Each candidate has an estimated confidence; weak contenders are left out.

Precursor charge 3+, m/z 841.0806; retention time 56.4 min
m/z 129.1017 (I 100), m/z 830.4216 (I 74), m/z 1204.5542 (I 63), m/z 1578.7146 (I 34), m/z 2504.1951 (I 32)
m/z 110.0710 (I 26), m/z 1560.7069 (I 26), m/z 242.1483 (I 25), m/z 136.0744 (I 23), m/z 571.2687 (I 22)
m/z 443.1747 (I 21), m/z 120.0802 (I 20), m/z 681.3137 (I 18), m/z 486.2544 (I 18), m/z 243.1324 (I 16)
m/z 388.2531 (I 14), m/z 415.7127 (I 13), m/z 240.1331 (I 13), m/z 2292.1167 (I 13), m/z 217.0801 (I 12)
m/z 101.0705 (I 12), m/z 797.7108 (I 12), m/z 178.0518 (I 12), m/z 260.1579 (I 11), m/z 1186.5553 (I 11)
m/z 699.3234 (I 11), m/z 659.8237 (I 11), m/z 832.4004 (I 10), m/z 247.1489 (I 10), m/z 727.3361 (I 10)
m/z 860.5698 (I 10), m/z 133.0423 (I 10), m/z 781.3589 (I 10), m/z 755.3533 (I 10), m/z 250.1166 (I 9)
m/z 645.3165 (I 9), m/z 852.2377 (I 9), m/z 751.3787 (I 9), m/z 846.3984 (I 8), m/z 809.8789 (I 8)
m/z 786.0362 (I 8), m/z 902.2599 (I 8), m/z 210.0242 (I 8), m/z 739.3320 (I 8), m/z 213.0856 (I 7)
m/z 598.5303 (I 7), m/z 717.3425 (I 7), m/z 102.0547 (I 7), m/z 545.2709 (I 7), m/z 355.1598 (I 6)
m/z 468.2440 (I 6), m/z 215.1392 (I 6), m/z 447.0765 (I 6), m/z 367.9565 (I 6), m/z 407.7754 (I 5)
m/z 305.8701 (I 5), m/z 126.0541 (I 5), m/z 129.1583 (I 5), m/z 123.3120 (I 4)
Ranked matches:
* DEKLFTFHADIC(+57.02)TLPDTEKQI - 0.90
Formula: C112H173N27O37S
Share of listed intensity explained: 56%
Source protein: Albumin (ALB, P02769)
Taxon: Bos taurus
Observed mass: 2520.220 Da
Order not shown by the fragments: D1-L4, F5-A9, I11-C12, P15-E18, Q20-I21
Assignments: immonium Q = 101.0705, immonium E = 102.0547, immonium H = 110.0710, immonium F = 120.0802, immonium C(cam) = 133.0423, int PD = 213.0856, int TL = 215.1392, a2 = 217.0801, y2-H2O = 242.1483, y2-NH3 = 243.1324, y2 = 260.1579, b3-H2O = 355.1598, y3 = 388.2531, y7²⁺ = 415.7127, int PDTE = 443.1747, b4-H2O = 468.2440, b4 = 486.2544, b9²⁺ = 545.2709, int PDTEK = 571.2687, int PDTEKQ = 699.3234, b6-NH3 = 717.3425, b12²⁺ = 739.3320, b13-NH3²⁺ = 781.3589, y7 = 830.4216, b14²⁺ = 846.3984, b10-H2O = 1186.5553, b10 = 1204.5542, b13-H2O = 1560.7069, b13 = 1578.7146

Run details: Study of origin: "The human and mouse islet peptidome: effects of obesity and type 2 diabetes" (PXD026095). The study's record names Homo sapiens and Mus musculus. Digestion protocol: none (no protease). MS instrument: Q Exactive.